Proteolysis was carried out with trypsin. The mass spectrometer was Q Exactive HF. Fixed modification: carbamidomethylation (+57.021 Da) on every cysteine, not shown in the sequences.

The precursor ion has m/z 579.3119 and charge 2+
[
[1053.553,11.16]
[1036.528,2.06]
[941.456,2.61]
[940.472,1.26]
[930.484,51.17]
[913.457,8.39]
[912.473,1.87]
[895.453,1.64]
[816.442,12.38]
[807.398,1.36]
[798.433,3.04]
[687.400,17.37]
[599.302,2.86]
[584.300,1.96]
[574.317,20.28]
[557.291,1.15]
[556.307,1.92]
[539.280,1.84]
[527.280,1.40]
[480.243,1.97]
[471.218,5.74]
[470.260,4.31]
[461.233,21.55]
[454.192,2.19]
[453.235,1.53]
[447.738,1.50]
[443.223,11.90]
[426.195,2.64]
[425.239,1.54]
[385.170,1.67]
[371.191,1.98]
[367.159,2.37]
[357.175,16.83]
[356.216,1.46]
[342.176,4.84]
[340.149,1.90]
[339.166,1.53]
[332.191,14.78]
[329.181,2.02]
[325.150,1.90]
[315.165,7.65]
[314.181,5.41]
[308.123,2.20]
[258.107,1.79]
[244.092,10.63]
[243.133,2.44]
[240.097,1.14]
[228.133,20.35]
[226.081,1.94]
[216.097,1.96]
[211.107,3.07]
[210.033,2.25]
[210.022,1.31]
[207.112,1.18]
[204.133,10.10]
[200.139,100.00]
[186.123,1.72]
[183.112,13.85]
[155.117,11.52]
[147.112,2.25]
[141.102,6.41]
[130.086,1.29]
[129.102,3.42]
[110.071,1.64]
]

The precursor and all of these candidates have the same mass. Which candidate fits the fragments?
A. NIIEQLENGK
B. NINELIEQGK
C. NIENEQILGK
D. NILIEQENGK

Result: B, NINELIEQGK.

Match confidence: 99%
Explained peaks:
* 200.139 = a2
* 930.484 = y8
* 461.233 = y4
* 228.133 = b2
* 574.317 = y5
* 687.400 = y6
* 357.175 = internal INE
* 332.191 = y3
* 816.442 = y7
* 443.223 = y4-H2O
* 244.092 = internal NE
* 204.133 = y2
* 913.457 = y8-NH3
* 315.165 = y3-NH3
* 471.218 = b4
* 314.181 = a3
* 342.176 = b3
* 470.260 = internal INEL
* 129.102 = y1-H2O
* 211.107 = b2-NH3
* 798.433 = y7-H2O
* 243.133 = internal EL
* 147.112 = y1
* 454.192 = b4-NH3
* 371.191 = internal IEQ
* 584.300 = b5
* 216.097 = internal NE-CO
* 226.081 = internal NE-H2O
* 556.307 = y5-H2O
* 325.150 = b3-NH3
* 912.473 = y8-H2O
* 258.107 = internal EQ
* 186.123 = y2-H2O
* 339.166 = internal INE-H2O
* 356.216 = internal ELI
* 130.086 = y1-NH3
* 557.291 = y5-NH3
* 240.097 = internal EQ-H2O